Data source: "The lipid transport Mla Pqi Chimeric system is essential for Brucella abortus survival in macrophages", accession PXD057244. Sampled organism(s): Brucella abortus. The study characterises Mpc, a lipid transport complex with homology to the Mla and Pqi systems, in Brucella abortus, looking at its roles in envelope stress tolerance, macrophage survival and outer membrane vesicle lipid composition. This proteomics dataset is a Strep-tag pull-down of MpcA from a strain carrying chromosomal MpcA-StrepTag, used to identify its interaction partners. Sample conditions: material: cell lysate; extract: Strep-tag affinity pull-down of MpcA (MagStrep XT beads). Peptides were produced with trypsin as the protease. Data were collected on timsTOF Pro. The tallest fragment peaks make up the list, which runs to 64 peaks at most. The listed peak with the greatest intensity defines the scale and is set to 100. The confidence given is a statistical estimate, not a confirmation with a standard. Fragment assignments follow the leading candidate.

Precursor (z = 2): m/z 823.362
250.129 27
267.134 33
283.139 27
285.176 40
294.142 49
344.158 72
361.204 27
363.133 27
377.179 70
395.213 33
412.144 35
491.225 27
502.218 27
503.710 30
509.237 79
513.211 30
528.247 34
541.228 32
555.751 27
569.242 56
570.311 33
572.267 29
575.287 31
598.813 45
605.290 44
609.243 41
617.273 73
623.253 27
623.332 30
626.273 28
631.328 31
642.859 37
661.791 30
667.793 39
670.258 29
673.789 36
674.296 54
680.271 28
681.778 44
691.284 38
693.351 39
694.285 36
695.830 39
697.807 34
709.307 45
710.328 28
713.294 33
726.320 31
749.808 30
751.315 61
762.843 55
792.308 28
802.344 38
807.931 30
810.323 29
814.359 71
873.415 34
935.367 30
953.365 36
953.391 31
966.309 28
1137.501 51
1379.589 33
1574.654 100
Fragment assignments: {"y2 +TF": 267.134, "y5 +NAG": 509.237, "y7 +AL": 693.351, "b6": 572.267, "b9 +SM[+15.9949]M[+15.9949]": 953.365, "b11 +AL": 1137.501, "b14 +NAG": 1379.589, "y4-H2O": 377.179, "y5-H2O": 491.225, "y6-NH3": 605.290, "b9-H2O": 935.367, "precursor-H2O++": 814.359, "QSGA internal": 344.158}
Leading candidate: IQSGADSM[+15.9949]M[+15.9949]ALNAGTF - very likely, 90%
Modified residues: oxidation on M8 and oxidation on M9
Share of listed intensity explained: 25%
Cleavages seen: 4 of 15
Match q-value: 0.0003
Neutral mass: 1644.709 Da
Residues the ladder does not order: I1-D6, S7-M9, A10-L11, N12-G14, T15-F16